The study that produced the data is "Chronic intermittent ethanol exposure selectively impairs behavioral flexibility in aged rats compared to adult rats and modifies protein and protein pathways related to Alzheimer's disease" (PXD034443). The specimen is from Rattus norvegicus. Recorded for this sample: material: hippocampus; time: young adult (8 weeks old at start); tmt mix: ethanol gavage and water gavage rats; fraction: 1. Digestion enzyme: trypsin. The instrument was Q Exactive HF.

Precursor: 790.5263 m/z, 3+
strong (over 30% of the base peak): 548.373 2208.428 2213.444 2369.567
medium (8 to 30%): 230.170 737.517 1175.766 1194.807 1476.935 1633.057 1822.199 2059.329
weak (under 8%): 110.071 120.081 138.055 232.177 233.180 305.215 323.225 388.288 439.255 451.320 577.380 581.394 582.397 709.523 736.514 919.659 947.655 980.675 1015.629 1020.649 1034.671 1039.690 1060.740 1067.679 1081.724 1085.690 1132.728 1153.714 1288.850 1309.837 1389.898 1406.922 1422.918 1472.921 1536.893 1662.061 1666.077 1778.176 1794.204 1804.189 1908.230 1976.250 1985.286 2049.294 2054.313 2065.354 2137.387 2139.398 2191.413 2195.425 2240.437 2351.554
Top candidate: (tmtpro)-K(tmtpro)PIIDITK(tmtpro)PK(tmtpro) [secure]
Modified residues: a TMTpro tag on the N-terminus, a TMTpro tag on K1, a TMTpro tag on K8 and a TMTpro tag on K10
Molecular formula: C86[13C]28H197N17[15N]8O26
Calculated monoisotopic mass: 2368.5564 Da
Explained intensity: 52%
Backbone bonds with an ion: 8 of 9
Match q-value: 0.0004
Protein: Leucine zipper transcription factor-like protein 1 (Lztfl1, Q562C6)
Protein's organism: Rattus norvegicus
Neutral mass: 2368.557 Da
Peak assignments: 2369.567 precursor, 548.373 y2, 737.517 b1, 1175.766 b5, 1822.199 b8, 1633.057 y9, 1194.807 y5, 305.215 cleaved tag, 1081.724 y4, 451.320 y1, 980.675 y3, 1288.850 b6, 1389.898 b7, 947.655 b3, 1060.740 b4, 1309.837 y6, 709.523 a1, 1794.204 a8, 1804.189 b8-H2O, 1422.918 y7, 919.659 a3, 439.255 int. PIID